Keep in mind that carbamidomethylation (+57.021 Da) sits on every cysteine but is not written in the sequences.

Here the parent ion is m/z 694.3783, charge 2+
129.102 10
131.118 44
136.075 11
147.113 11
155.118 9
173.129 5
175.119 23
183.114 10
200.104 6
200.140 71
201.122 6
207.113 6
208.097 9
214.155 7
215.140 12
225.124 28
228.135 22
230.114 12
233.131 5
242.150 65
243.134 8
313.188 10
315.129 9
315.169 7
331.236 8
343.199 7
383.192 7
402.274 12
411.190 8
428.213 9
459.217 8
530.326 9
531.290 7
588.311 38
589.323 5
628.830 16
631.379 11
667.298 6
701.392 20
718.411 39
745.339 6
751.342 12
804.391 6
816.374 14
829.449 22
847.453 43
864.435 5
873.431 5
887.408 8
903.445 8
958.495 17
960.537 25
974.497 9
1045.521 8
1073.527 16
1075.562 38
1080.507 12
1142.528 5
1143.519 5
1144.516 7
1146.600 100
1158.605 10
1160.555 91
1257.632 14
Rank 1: LQADLESTQAALK
Posterior probability: 99%
Theoretical neutral mass: 1386.7355 Da | Error: +4.7 ppm | Intensity explained: 50% | Backbone bonds with an ion: 10 of 12 | Neutral mass: 1386.742 Da | Residues whose order the peaks leave open: L1-Q2, A11-L12
Matched peaks: 147.113 y1; 331.236 y3; 402.274 y4; 530.326 y5; 631.379 y6; 718.411 y7; 847.453 y8; 960.537 y9; 1075.562 y10; 1146.600 y11; 242.150 b2; 313.188 b3; 428.213 b4; 129.102 y1-H2O; 701.392 y7-NH3; 829.449 y8-H2O; 1257.632 y12-NH3; 628.830 y12-H2O++; 225.124 b2-NH3; 411.190 b4-NH3; 214.155 a2; 200.104 internal-QA; 215.140 internal-LE-CO; 230.114 internal-TQ; 243.134 internal-LE; 315.129 internal-QAD

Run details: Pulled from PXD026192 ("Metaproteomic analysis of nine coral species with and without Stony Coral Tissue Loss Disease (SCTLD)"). Sample conditions: organism: Colpophyllia natans; material: coral nubbin (tissue with skeleton). Proteolytic enzyme: trypsin. Measurements were performed with Orbitrap Fusion Lumos as the instrument.